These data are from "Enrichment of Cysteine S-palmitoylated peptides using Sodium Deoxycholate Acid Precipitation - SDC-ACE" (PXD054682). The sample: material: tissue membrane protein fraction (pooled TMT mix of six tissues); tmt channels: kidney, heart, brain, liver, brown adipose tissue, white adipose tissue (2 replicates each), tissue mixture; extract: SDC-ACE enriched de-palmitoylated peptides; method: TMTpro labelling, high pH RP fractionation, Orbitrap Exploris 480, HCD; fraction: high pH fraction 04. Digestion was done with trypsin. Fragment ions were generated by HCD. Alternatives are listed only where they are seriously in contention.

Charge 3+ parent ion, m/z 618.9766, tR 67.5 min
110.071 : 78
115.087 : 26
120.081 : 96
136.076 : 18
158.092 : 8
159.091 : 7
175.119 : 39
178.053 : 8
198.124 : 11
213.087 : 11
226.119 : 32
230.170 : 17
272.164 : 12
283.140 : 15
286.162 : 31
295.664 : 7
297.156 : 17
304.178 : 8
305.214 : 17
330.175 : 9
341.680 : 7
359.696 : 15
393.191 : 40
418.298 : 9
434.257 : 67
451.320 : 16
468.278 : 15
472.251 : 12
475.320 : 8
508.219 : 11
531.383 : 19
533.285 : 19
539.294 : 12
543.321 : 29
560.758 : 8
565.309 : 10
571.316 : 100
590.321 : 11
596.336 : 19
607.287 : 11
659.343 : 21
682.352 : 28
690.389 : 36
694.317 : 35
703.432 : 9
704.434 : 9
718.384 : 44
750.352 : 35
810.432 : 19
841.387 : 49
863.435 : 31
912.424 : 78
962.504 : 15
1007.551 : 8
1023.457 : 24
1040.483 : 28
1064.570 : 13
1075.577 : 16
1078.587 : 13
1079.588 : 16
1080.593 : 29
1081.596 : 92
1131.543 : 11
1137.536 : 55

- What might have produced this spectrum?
  [TMTpro]-EHFPQAFSVDMSR (prob. 99%)

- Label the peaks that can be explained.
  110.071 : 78 imm. H
115.087 : 26 none
120.081 : 96 imm. F
136.076 : 18 none
158.092 : 8 y1-NH3
159.091 : 7 none
175.119 : 39 y1
178.053 : 8 none
198.124 : 11 PQ-CO internal
213.087 : 11 none
226.119 : 32 PQ internal
230.170 : 17 none
272.164 : 12 none
283.140 : 15 none
286.162 : 31 b2²⁺
295.664 : 7 none
297.156 : 17 PQA internal
304.178 : 8 none
305.214 : 17 tag ion
330.175 : 9 none
341.680 : 7 none
359.696 : 15 b3²⁺
393.191 : 40 y3
418.298 : 9 none
434.257 : 67 b1
451.320 : 16 none
468.278 : 15 none
472.251 : 12 b5²⁺
475.320 : 8 none
508.219 : 11 y4
531.383 : 19 none
533.285 : 19 none
539.294 : 12 none
543.321 : 29 a2
560.758 : 8 y10-NH3²⁺
565.309 : 10 none
571.316 : 100 b2
590.321 : 11 none
596.336 : 19 none
607.287 : 11 y5
659.343 : 21 none
682.352 : 28 none
690.389 : 36 a3
694.317 : 35 y6
703.432 : 9 none
704.434 : 9 none
718.384 : 44 b3
750.352 : 35 none
810.432 : 19 none
841.387 : 49 y7
863.435 : 31 none
912.424 : 78 y8
962.504 : 15 none
1007.551 : 8 none
1023.457 : 24 y9-NH3
1040.483 : 28 y9
1064.570 : 13 none
1075.577 : 16 none
1078.587 : 13 none
1079.588 : 16 none
1080.593 : 29 none
1081.596 : 92 none
1131.543 : 11 none
1137.536 : 55 y10

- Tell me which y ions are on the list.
  y1, y3, y4, y5, y6, y7, y8, y9 and y10.

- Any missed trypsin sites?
  No missed cleavages.